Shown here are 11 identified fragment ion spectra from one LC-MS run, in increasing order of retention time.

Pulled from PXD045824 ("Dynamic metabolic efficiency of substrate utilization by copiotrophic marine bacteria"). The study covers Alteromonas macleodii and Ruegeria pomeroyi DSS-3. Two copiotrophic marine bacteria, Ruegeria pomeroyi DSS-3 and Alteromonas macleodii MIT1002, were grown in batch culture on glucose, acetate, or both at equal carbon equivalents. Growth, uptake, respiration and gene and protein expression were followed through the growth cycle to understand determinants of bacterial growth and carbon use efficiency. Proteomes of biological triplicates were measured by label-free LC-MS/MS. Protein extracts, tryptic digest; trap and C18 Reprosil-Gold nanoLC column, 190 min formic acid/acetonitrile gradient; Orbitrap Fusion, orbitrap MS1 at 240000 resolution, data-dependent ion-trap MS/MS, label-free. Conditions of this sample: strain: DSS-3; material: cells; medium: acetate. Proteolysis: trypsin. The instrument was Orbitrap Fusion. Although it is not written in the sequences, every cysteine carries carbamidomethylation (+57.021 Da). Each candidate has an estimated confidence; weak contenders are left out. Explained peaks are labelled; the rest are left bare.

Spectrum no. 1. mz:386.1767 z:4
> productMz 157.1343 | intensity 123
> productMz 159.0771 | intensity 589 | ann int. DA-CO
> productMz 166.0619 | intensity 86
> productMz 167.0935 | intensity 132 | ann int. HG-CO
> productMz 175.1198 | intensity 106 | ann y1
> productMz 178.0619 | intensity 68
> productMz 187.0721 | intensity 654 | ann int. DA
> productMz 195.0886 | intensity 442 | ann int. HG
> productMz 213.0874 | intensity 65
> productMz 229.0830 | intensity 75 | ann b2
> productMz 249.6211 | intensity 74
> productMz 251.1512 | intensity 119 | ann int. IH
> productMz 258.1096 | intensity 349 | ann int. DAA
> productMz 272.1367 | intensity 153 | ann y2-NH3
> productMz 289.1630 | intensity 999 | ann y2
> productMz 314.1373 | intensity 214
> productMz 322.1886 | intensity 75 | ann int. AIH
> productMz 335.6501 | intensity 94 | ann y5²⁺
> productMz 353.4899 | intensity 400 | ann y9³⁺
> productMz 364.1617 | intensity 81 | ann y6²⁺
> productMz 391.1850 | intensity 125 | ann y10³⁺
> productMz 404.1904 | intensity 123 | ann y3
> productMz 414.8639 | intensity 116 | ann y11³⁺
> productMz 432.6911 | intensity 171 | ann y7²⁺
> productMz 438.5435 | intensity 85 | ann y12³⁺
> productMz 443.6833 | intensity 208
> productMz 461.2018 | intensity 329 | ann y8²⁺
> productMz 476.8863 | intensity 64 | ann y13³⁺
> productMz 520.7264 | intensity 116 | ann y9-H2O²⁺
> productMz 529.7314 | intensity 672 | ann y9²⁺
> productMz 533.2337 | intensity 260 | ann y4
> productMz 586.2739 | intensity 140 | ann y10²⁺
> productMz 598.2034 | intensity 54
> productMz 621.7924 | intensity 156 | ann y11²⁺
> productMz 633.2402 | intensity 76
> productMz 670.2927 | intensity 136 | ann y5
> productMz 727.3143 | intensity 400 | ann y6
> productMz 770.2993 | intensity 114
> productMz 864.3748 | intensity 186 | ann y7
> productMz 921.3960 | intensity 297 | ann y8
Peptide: [+42.0106]-ADAAIHGHGHEDNR
Chance of being right: 99%
Elemental formula: C62H92N24O23; Protein's organism: Ruegeria pomeroyi; Measured neutral mass: 1540.678 Da; Order not fixed by the main ion series: none

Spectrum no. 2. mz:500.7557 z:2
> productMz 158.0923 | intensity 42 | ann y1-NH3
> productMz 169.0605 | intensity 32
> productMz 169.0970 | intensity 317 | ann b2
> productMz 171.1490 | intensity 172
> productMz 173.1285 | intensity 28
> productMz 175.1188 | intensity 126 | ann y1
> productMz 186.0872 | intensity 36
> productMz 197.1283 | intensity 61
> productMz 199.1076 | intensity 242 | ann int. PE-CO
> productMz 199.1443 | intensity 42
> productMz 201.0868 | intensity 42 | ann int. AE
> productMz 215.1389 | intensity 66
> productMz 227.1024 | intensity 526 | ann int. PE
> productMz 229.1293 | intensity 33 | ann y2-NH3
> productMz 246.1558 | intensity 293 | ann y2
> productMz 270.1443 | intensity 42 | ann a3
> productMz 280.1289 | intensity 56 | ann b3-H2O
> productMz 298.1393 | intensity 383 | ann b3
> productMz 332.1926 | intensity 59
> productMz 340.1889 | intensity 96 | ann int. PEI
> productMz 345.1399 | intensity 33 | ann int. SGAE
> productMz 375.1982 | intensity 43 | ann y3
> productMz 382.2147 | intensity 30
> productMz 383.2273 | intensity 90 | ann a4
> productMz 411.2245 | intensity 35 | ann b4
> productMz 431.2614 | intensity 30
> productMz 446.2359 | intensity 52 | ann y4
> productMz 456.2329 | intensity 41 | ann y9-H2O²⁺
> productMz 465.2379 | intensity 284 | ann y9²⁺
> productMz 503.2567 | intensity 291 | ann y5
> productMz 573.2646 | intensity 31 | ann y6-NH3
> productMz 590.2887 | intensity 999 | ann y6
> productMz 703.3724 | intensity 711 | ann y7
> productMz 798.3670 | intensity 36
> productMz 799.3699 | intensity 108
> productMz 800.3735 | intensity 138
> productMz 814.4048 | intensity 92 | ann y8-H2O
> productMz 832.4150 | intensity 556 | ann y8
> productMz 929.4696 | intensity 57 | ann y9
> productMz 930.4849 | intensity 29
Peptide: APEISGAEAR
Chance of being right: 99%
Elemental formula: C41H69N13O16; Protein's organism: Ruegeria pomeroyi; Measured neutral mass: 999.497 Da; Order not fixed by the main ion series: none

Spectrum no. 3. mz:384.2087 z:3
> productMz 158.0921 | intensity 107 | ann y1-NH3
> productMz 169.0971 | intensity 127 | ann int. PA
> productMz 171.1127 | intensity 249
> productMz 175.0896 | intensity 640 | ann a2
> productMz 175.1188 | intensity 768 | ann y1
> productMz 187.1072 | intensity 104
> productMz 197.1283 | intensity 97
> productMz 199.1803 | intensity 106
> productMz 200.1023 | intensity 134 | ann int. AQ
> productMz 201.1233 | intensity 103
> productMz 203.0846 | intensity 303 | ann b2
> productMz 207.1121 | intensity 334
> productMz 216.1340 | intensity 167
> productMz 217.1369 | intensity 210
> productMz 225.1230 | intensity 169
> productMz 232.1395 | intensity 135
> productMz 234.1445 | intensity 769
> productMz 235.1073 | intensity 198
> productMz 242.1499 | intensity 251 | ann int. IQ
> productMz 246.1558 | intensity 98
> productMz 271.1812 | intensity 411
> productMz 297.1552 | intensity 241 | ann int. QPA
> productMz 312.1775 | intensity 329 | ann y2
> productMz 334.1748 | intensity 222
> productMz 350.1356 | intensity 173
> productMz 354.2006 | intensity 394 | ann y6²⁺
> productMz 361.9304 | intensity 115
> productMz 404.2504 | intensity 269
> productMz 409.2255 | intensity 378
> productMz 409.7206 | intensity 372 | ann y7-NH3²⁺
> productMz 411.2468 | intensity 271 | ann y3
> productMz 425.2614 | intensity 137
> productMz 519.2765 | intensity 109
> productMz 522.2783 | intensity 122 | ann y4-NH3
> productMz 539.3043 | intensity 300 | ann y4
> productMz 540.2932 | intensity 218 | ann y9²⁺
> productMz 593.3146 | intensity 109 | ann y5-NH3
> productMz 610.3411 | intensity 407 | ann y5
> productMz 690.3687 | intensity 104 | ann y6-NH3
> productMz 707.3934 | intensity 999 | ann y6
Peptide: AMIQPAQVHR
Chance of being right: 99%
Elemental formula: C49H83N17O13S; Protein's organism: Ruegeria pomeroyi; Measured neutral mass: 1149.604 Da; Order not fixed by the main ion series: I3-Q4

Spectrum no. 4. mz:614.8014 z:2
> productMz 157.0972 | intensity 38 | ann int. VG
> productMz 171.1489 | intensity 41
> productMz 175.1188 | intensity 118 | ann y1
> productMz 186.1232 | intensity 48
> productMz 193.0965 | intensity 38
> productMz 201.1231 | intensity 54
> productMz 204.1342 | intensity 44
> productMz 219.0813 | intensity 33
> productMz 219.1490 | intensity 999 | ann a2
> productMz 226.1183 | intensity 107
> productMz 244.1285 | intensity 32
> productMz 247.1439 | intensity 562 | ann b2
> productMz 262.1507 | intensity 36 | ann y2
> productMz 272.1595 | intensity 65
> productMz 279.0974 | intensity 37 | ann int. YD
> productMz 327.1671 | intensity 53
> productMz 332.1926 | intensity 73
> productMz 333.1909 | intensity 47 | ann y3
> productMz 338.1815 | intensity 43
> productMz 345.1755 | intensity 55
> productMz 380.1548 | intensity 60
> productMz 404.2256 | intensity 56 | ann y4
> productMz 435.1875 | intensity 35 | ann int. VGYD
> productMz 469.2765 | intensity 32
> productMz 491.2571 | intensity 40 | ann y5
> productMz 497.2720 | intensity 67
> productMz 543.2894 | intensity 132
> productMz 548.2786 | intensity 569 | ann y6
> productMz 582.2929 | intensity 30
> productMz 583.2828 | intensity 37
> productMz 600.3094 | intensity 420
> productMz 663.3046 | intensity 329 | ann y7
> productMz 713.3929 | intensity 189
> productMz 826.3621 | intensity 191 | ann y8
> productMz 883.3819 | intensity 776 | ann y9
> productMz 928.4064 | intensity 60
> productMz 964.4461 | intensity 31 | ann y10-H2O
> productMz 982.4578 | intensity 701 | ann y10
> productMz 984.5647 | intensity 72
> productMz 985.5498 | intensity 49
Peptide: FVVGYDGSAASR
Chance of being right: 99%
Elemental formula: C54H81N15O18; Protein's organism: Ruegeria pomeroyi; Measured neutral mass: 1227.588 Da; Order not fixed by the main ion series: F1-V2
Probable second peptide in the scan: GSVTGLIGPNGAGK (2+, m/z 614.34): 204.1342 [y2], 244.1285 [b3], 332.1926 [y4], 345.1755 [b4], 543.2894 [y6], 600.3094 [y7], 713.3929 [y8]

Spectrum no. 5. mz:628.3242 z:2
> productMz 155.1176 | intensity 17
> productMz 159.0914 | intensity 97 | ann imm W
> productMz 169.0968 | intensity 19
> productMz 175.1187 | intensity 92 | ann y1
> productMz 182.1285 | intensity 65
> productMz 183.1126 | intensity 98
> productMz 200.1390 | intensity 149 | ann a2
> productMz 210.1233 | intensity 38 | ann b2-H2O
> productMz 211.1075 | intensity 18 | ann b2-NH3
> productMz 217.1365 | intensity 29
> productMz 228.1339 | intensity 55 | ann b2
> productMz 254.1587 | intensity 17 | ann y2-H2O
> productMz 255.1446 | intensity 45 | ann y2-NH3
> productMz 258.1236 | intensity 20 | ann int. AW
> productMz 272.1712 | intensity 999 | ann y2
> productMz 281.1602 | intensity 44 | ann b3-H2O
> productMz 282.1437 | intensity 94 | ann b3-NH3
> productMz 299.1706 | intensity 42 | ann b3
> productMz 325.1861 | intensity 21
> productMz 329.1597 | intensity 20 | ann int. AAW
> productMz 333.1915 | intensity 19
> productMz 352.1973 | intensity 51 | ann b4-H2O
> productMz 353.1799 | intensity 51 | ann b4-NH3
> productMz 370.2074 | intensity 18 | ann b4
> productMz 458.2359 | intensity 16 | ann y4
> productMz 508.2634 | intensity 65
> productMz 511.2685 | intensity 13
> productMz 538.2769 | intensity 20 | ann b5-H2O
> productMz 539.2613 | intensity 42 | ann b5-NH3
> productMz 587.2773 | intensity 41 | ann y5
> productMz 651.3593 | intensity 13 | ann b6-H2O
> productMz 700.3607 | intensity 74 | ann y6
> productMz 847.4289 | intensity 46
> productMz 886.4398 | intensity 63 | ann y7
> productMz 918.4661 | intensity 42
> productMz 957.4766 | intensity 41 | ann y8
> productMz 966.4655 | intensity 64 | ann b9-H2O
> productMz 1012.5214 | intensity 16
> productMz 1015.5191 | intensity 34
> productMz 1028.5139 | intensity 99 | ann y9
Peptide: QVAAWLEADPR
Chance of being right: 99%
Elemental formula: C56H86N16O17; Protein's organism: Ruegeria pomeroyi; Measured neutral mass: 1254.634 Da; Order not fixed by the main ion series: Q1-V2, A8-D9

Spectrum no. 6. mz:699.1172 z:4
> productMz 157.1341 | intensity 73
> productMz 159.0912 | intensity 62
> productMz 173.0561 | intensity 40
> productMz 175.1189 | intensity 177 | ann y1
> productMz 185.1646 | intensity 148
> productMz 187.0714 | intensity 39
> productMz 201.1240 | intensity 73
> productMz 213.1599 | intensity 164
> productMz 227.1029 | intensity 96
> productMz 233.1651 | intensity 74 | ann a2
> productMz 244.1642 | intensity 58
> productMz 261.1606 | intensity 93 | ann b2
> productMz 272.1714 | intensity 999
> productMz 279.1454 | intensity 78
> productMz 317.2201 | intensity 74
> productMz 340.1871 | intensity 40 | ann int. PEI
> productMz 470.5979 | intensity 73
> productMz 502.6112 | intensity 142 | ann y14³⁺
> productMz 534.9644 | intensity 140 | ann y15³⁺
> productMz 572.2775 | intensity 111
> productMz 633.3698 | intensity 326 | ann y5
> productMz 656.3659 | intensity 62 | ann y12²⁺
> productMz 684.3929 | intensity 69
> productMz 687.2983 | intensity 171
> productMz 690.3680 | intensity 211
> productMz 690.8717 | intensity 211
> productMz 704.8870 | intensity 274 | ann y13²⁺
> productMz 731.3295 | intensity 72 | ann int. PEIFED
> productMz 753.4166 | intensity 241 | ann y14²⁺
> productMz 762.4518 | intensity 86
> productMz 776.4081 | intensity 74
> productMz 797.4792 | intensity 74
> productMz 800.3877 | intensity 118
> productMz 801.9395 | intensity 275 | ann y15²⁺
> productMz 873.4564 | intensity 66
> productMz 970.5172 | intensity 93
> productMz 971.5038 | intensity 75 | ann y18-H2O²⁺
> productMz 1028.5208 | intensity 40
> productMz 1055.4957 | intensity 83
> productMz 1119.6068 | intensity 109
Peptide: FLSPEIFEDLPPPAAPARPDPLTFR
Chance of being right: 90%
Elemental formula: C132H197N31O36; Protein's organism: Ruegeria pomeroyi; Measured neutral mass: 2792.440 Da; Order not fixed by the main ion series: F1-L2, S3-L10, A14-D20, P21-F24

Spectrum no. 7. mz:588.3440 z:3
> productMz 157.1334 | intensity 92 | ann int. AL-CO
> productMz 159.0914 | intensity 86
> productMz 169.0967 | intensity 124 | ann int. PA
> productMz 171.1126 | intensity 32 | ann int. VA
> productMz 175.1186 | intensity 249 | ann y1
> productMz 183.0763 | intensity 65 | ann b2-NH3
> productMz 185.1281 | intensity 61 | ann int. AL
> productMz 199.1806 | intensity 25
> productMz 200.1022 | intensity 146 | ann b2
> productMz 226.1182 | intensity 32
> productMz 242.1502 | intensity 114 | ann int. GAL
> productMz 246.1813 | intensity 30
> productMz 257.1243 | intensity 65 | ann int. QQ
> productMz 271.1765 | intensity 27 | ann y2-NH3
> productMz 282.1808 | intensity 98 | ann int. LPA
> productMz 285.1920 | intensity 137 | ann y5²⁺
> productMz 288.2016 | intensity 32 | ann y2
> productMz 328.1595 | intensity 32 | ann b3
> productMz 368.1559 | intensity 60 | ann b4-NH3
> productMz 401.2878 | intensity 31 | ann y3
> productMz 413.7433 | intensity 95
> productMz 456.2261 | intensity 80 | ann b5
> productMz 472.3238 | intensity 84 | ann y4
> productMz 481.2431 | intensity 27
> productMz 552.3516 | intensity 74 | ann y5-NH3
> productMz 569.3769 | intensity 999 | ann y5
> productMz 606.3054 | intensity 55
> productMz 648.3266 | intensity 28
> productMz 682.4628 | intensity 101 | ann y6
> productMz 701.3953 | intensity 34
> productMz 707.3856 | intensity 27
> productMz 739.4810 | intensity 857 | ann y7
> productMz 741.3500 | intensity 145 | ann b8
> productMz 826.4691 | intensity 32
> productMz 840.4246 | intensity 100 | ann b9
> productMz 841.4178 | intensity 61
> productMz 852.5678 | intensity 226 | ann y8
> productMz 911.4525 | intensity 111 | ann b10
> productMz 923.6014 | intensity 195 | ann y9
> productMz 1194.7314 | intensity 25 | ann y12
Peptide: AQQGALDGVALGLPALLR
Chance of being right: 99%
Elemental formula: C78H135N23O23; Protein's organism: Ruegeria pomeroyi; Measured neutral mass: 1762.010 Da; Order not fixed by the main ion series: A1-Q2, G4-A5, D7-G8

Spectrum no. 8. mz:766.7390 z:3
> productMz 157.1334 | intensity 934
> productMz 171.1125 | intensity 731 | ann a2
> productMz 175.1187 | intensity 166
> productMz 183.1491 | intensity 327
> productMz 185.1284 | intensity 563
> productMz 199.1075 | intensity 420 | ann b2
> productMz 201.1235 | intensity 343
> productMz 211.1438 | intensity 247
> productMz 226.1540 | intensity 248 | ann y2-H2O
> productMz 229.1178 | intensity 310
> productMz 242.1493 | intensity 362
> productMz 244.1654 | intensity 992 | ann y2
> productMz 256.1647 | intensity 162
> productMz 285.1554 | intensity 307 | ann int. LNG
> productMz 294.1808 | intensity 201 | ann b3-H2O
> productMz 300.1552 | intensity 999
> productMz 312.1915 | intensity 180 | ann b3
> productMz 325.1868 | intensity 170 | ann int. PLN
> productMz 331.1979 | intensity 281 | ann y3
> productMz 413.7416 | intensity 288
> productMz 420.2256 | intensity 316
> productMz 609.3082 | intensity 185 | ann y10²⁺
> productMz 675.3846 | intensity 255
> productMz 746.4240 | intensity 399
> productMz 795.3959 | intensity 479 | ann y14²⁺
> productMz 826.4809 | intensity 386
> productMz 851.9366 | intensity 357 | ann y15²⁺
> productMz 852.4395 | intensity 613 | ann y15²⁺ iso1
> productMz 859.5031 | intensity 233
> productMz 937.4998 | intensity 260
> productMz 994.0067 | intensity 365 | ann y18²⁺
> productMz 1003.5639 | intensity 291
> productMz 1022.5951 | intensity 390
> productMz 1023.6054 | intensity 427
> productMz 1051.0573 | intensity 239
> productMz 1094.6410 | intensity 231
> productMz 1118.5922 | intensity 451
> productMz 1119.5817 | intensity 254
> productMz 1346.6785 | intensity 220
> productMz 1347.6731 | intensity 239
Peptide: TPLNGILGSLDLMERDELSPK
Chance of being right: 90%
Elemental formula: C99H168N26O34S; Protein's organism: Ruegeria pomeroyi; Measured neutral mass: 2297.195 Da; Order not fixed by the main ion series: T1-P2, N4-I6, G8-D11, L12-L18, P20-K21
Probable second peptide in the scan: AIDLDGSLAAAIAAMK (2+, m/z 765.91): 185.1284 [b2], 300.1552 [b3], 420.2256 [y4], 675.3846 [y7], 746.4240 [y8], 859.5031 [y9], 1003.5639 [y11], 1118.5922 [y12]

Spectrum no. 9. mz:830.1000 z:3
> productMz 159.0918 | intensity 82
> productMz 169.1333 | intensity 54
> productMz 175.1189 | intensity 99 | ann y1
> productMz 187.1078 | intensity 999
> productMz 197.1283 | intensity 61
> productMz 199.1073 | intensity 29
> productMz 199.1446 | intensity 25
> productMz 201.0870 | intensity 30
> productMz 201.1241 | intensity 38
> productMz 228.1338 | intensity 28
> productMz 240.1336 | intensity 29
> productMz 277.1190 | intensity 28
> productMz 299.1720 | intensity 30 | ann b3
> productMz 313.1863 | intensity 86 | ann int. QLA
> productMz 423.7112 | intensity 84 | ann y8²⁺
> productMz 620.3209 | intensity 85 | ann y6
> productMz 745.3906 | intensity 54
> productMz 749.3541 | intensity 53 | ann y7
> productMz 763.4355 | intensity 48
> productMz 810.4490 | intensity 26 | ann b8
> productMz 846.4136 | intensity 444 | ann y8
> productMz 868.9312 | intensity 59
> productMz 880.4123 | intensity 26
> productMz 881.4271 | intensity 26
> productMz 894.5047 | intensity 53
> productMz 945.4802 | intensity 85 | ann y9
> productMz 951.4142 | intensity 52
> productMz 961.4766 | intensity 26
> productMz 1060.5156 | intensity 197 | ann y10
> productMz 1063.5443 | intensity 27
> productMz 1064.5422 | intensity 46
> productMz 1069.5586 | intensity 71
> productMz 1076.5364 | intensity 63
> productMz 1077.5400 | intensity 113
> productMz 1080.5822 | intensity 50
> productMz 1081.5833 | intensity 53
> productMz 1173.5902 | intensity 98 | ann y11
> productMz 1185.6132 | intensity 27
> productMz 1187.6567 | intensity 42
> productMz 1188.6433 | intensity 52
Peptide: LANQLAQAGFTSIIDVPEGMLGSR
Chance of being right: 90%
Elemental formula: C108H178N30O35S; Protein's organism: Ruegeria pomeroyi; Measured neutral mass: 2487.278 Da; Order not fixed by the main ion series: L1-N3, Q4-A8, G9-I13, G19-S23

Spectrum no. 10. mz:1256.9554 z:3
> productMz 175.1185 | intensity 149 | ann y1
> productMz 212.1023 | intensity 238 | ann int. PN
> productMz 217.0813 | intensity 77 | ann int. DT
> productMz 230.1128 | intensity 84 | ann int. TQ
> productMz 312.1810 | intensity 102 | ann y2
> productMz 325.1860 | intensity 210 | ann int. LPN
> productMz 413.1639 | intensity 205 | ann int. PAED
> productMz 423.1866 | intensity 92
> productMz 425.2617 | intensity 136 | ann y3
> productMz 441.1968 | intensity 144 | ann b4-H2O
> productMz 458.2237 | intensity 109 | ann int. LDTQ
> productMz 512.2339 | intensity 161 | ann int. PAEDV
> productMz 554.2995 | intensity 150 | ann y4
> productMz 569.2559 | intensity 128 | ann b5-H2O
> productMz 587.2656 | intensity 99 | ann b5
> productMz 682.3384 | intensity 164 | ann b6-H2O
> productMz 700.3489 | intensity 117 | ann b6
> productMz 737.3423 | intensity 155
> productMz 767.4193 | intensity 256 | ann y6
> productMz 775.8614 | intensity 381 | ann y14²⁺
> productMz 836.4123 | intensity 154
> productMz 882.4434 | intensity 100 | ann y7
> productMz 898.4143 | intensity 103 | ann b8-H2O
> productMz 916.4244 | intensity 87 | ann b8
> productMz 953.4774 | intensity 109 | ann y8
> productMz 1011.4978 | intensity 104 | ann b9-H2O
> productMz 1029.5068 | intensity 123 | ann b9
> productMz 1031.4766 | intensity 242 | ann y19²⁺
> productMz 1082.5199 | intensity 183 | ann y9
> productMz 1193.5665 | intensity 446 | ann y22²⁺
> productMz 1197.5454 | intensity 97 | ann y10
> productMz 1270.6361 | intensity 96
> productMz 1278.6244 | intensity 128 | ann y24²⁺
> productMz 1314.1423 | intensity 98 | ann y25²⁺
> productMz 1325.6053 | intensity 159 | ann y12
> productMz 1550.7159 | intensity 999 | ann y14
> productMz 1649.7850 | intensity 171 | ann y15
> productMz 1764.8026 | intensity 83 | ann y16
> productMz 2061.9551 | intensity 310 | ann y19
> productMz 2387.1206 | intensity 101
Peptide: ELDTQLSELLAGLPNLPAEDVPQGADEADNVELHR
Chance of being right: 99%
Elemental formula: C161H258N44O60; Protein's organism: Ruegeria pomeroyi; Measured neutral mass: 3767.844 Da; Order not fixed by the main ion series: E1-Q5, S7-E8, G12-L13, P14-L16, P17-E19, P22-Q23, G24-A25, N30-V31

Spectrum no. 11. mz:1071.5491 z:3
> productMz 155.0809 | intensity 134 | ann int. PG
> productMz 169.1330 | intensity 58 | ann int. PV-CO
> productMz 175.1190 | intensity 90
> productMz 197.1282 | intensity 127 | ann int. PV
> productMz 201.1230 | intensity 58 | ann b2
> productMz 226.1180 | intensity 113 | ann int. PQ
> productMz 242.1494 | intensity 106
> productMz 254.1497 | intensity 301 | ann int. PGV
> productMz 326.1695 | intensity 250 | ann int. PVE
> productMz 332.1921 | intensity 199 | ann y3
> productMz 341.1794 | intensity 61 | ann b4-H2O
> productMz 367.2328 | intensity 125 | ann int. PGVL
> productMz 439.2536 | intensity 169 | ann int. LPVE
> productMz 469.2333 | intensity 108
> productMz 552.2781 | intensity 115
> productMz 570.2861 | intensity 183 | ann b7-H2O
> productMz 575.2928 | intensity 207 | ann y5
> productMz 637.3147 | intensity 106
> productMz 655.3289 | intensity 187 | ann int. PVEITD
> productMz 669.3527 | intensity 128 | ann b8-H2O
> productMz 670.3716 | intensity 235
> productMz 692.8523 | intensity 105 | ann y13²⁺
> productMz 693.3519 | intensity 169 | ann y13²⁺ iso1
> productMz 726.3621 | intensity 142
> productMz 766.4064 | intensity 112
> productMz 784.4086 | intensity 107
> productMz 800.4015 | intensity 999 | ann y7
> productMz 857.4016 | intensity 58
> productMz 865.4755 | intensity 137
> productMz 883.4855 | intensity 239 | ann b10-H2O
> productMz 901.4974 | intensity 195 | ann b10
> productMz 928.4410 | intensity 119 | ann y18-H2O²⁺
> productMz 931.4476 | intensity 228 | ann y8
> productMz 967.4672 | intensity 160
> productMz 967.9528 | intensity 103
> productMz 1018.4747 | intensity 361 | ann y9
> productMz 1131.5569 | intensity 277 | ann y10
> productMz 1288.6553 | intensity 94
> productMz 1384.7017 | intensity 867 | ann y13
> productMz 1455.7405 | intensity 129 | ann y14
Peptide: VTSAAGTVTLPVEITDAMAPGVLSMPQGWGQK
Chance of being right: 90%
Elemental formula: C141H230N36O45S2; Protein's organism: Ruegeria pomeroyi; Measured neutral mass: 3211.625 Da; Order not fixed by the main ion series: V1-T2, S3-L10, P11-M18, P20-V22, P26-Q27, G28-W29, G30-K32